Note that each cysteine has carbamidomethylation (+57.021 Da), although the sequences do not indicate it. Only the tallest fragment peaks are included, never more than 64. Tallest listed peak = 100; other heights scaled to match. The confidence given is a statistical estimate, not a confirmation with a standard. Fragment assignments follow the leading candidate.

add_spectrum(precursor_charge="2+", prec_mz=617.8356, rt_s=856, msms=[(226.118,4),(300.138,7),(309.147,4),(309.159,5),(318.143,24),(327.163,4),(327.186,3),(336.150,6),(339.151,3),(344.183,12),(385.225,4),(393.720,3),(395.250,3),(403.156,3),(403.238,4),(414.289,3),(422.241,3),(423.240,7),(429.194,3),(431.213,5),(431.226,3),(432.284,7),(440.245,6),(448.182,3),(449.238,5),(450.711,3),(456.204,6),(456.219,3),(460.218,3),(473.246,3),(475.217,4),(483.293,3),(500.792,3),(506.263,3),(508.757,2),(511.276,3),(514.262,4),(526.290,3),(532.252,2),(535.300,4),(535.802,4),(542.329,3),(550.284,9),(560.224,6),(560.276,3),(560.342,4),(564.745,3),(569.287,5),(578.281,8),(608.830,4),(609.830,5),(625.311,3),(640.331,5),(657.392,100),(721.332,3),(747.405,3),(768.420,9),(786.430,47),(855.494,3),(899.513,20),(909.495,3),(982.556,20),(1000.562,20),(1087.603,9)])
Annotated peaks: 432.284 is y4, 560.342 is y5 +Q, 657.392 is y6 +P, 786.430 is y7 +E, 393.720 is y7++, 899.513 is y8 +I, 1000.562 is y9 +T, 500.792 is y9++, 1087.603 is y10 +S, 336.150 is b3 +FST, 449.238 is b4 +I, 578.281 is b5 +E, 542.329 is y5-H2O, 768.420 is y7-H2O, 982.556 is y9-H2O, 535.300 is y10-H2O++, 318.143 is b3-H2O, 431.226 is b4-H2O, 560.276 is b5-H2O, 550.284 is a5, 608.830 is parent-H2O++, 226.118 is PQ internal, 327.163 is PQT internal, 344.183 is TIE internal, 431.213 is STIE internal, 535.802 is y10-H2O++ iso1
Assignment: FSTIEPQTIAK
Confidence: 99%
Formula: C56H91N13O18; Theoretical neutral mass: 1233.6605 Da; Matched intensity: 71%; Bond coverage: 7 of 10; Protein: Vacuolar cation-chloride cotransporter 1 (VHC1, P38329); Position in protein: 869-879; Order not shown by the fragments: T8-K11

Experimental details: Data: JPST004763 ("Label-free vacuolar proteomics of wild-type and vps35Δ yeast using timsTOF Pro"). Material from Saccharomyces cerevisiae was analysed. Vacuoles were isolated from wild-type and vps35 deletion Saccharomyces cerevisiae grown to stationary phase and analysed by label-free proteomics. The aim was to identify retromer cargoes that accumulate in vacuoles when the retromer subunit Vps35 is missing. Sample conditions: strain: BY4741; material: isolated vacuoles; genotype: wild type; time: stationary phase. Digested with trypsin. Data were collected on timsTOF Pro.